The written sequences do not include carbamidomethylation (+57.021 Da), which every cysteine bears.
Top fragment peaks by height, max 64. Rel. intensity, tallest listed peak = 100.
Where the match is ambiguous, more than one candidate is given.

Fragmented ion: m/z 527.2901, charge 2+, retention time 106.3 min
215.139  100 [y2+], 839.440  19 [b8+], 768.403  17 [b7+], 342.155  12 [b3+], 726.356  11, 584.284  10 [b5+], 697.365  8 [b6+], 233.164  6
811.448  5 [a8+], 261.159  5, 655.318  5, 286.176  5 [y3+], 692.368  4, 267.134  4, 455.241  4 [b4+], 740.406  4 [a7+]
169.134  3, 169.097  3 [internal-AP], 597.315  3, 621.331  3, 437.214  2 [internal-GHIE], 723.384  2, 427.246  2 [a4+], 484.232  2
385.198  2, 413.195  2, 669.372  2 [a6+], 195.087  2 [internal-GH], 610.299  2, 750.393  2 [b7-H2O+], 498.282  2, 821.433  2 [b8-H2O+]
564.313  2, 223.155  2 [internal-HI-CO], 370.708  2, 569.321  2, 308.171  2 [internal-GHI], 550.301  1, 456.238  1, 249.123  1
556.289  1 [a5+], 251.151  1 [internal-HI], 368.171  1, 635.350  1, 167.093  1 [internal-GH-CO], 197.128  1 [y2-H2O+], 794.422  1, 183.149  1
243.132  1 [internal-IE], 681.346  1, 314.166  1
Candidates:
  FGHIELAAPV: 99%
Modified residues: none
Monoisotopic mass: 1052.5655 Da
Bonds covered: 6 of 9
Protein: DNA-directed RNA polymerase subunit beta' (rpoC, O67763)
Taxon: Aquifex aeolicus
Termini: one end was not made by the enzyme
Stretches of unproven order: F1-H3, P9-V10

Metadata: Derived from Aquifex aeolicus. Sample conditions: strain: VF5; material: cells; medium: SME mineral medium with thiosulfate under H2/CO2; time: late exponential phase; extract: total protein extract (5% SDS), S-Trap digestion. Protease for the digest: trypsin. Acquisition: HCD on Q Exactive.